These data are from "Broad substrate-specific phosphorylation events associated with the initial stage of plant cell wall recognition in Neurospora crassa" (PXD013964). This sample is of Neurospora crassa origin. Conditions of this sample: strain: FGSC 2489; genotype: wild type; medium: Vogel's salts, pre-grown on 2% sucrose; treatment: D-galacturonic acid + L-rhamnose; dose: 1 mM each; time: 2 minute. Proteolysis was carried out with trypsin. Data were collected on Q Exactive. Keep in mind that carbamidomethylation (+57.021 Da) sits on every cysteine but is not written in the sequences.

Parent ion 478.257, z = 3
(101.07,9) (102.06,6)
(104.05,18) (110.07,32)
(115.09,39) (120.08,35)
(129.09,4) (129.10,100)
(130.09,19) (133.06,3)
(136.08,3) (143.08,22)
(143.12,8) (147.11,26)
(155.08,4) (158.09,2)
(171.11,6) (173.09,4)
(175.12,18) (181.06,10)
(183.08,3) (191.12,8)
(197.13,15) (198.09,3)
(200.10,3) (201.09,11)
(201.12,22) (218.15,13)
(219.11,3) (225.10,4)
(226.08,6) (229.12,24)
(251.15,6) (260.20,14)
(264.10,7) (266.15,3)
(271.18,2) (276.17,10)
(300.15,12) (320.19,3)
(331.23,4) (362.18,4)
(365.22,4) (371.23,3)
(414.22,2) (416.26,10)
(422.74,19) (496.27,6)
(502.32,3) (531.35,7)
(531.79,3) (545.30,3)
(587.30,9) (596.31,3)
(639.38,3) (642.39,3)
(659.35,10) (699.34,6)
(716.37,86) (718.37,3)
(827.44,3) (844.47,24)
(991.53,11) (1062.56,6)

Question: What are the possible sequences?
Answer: AAVEAFKGNEQLR
Match confidence: very high

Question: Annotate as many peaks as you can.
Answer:
| m/z | ion |
|---|---|
| 716.37 | y_6 |
| 115.09 | a_2 |
| 120.08 | imm F |
| 229.12 | int. VE |
| 844.47 | y_7 |
| 143.08 | b_2 |
| 201.12 | int. VE-CO |
| 422.74 | y_7++ |
| 175.12 | y_1 |
| 300.15 | int. AVE |
| 201.09 | int. EA |
| 991.53 | y_8 |
| 276.17 | int. FK |
| 659.35 | y_5 |
| 416.26 | y_3 |
| 101.07 | imm Q |
| 587.30 | y_10-H2O++ |
| 143.12 | int. AV-CO |
| 191.12 | int. AF-CO |
| 496.27 | y_8++ |
| 102.06 | imm E |
| 699.34 | y_6-NH3 |
| 171.11 | int. AV |
| 1062.56 | y_9 |
| 173.09 | int. EA-CO |
| 531.79 | y_9++ |
| 596.31 | y_10++ |
| 219.11 | int. AF |
| 545.30 | y_4 |
| 183.08 | int. EA-H2O |
| 827.44 | y_7-NH3 |
| 414.22 | y_7-NH3++ |
| 271.18 | y_2-NH3 |
| 158.09 | y_1-NH3 |

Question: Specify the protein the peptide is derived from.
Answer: 3-hydroxyanthranilate 3,4-dioxygenase (bna1, Q7SDX3), residues 144 to 156.

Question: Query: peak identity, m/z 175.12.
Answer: The signal at m/z 175.12 corresponds to y_1, namely the last residue (R), charge 1+.

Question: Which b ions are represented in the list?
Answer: b2.